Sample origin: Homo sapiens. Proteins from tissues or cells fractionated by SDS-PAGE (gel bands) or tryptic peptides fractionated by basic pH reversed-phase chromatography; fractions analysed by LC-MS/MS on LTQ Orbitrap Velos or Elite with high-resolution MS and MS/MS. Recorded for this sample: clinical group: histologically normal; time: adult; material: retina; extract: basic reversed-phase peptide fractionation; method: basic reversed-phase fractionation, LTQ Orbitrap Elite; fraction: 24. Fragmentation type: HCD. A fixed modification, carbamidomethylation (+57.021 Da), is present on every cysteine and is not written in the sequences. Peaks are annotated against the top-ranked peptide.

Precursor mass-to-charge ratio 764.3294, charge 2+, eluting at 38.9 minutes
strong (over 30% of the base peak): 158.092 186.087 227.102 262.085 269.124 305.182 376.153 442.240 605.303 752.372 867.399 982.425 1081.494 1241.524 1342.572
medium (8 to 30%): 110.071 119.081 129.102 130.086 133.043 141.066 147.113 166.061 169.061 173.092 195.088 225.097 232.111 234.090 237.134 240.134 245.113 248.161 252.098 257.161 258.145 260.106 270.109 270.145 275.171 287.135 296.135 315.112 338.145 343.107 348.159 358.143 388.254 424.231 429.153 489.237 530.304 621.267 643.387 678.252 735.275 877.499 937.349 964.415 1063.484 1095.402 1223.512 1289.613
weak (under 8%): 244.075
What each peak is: immonium H at 110.071, y1-H2O at 129.102, y1-NH3 at 130.086, immonium C(cam) at 133.043, y1 at 147.113, a2 at 158.092, b2-NH3 at 169.061, internal AT at 173.092, b2 at 186.087, internal HG at 195.088, internal CV-CO at 232.111, internal TC-CO at 234.090, internal TC-H2O at 244.075, y2 at 248.161, internal CV at 260.106, internal TC at 262.085, b3-H2O at 269.124, b3-NH3 at 270.109, b3 at 287.135, internal HGT at 296.135, y3 at 305.182, y4-H2O at 424.231, b4-H2O at 429.153, y4 at 442.240, y5 at 605.303, y10²⁺ at 621.267, y6 at 752.372, y7 at 867.399, y8-H2O at 964.415, y8 at 982.425, y9-H2O at 1063.484, y9 at 1081.494, y10-H2O at 1223.512, y10 at 1241.524, y11 at 1342.572
Candidate peptides:
  NATCVDDFYHGTK (prob. 0.99)
Mods: only the fixed ones | Chemical formula: C65H94N18O23S | Theoretical neutral mass: 1526.6460 Da | Matched intensity: 73% | Bonds covered: 11 of 12 | Neutral mass: 1526.644 Da | Residues the ladder does not order: N1-A2